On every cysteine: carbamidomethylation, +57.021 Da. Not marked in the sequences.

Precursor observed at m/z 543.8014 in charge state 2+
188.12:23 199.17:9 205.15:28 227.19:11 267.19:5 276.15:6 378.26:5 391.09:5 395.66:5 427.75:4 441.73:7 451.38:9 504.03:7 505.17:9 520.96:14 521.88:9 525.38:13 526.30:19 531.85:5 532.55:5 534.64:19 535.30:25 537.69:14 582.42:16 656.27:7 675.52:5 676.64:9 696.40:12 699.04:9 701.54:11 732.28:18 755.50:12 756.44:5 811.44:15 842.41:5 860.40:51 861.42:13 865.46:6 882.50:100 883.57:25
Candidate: LLKNINDAW, 99%
Modifications: none | Molecular formula: C50H79N13O14 | Calculated mass: 1085.5869 Da | Precursor mass error: +1.2 ppm | Backbone bonds with an ion: 6 of 8 | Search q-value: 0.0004 | Protein: Nuclear transport factor 2 (NUTF2, P61970) | Position in protein: 104-112 | Taxon: Homo sapiens | Observed mass: 1085.588 Da
Fragment assignments: a2 (199.17), y1 (205.15), b2 (227.19), y2 (276.15), y3 (391.09), b8^2+ (441.73), b4-H2O (451.38), y4 (505.17), prec-H2O^2+ (534.64), b5 (582.42), b6 (696.40), y6 (732.28), b7 (811.44), y7-H2O (842.41), y7 (860.40), y7 13C (861.42), b8-NH3 (865.46), b8 (882.50), b8 13C (883.57)

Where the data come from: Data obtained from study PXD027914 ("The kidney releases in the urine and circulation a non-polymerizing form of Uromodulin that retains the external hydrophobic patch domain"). Sample from Homo sapiens. The sample: method: Orbitrap Fusion Lumos, chymotrypsin digest, CID. Digestion: chymotrypsin. Fragment ions were generated by CID. Expect fragment mass errors of up to 0.5 m/z.